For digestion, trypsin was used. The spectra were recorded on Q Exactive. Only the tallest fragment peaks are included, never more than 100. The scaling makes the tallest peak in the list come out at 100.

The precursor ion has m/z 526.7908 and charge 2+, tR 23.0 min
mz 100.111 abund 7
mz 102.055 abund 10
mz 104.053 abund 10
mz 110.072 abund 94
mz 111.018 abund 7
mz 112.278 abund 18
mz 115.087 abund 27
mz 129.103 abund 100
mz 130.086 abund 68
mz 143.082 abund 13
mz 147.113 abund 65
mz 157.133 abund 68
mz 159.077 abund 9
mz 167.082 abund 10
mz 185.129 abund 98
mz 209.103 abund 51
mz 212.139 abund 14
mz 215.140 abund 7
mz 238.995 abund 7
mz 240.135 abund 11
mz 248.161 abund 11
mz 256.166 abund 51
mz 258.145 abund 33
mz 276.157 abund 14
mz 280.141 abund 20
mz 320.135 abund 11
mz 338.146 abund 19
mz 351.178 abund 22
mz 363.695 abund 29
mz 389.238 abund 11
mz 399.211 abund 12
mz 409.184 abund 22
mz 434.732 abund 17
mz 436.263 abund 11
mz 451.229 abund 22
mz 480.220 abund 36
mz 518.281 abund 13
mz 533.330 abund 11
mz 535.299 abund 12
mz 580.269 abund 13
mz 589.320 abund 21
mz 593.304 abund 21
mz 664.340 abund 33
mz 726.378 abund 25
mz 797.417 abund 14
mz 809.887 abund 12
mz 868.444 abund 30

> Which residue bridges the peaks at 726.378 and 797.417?
The step is 71.039; alanine (A) has residue mass 71.037 and matches it.

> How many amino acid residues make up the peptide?
10 residues in total.

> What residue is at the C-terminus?
K = lysine.

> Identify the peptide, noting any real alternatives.
#1 LAAAHAEIEK (very high)

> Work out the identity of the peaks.
102.06 = Imm-E, 110.07 = Imm-H, 115.09 = internal-AA-CO, 129.10 = y1-H2O, 130.09 = y1-NH3, 143.08 = internal-AA, 147.11 = y1, 157.13 = a2, 185.13 = b2, 209.10 = internal-AH, 256.17 = b3, 258.15 = y2-H2O, 276.16 = y2, 280.14 = internal-AAH, 320.14 = internal-HAE-H2O, 338.15 = internal-HAE, 351.18 = internal-AAAH, 363.70 = y6++, 389.24 = y3, 399.21 = y7++, 409.18 = internal-AHAE, 434.73 = y8++, 451.23 = internal-HAEI, 518.28 = y4, 535.30 = b6, 589.32 = y5, 664.34 = b7, 726.38 = y6, 797.42 = y7, 868.44 = y8

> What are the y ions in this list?
y1, y2, y3, y4, y5, y6, y7 and y8.

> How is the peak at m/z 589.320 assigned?
m/z 589.320 = y5; the last 5 residues (AEIEK), charge 1+.

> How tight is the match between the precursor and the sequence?
Since the calculated m/z is 526.7904, the error works out to +0.8 ppm.